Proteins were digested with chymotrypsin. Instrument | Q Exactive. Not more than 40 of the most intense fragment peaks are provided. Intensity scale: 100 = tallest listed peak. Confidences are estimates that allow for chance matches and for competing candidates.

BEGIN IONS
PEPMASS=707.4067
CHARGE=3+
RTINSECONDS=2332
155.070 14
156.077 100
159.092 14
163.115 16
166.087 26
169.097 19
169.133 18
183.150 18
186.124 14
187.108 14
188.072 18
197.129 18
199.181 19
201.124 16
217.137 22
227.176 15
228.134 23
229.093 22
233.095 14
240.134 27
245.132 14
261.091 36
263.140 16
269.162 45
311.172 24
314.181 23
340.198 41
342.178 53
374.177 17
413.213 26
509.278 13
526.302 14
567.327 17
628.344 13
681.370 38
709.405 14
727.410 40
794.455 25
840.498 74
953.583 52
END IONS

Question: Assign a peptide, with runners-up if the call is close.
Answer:
#1 GGAGVGKTVIIMELINNIALH	99%

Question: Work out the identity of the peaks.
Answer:
ion	m/z
y1	156.077
int GK	186.124
int II-CO	199.181
int TV	201.124
int IM-CO	217.137
int II	227.176
int IN	228.134
int NN	229.093
int ME-CO	233.095
int IM	245.132
int ME	261.091
y2	269.162
a5	314.181
y3	340.198
b5	342.178
int IME	374.177
int NNIA	413.213
y5	567.327
b8	628.344
y6	681.370
b9-H2O	709.405
b9	727.410
y7	794.455
b10	840.498
b11	953.583

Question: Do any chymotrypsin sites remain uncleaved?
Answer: Count: 2. Location: after L14 and L20.

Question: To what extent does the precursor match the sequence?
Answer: From the calculated m/z, 707.4014, an error of +7.5 ppm follows.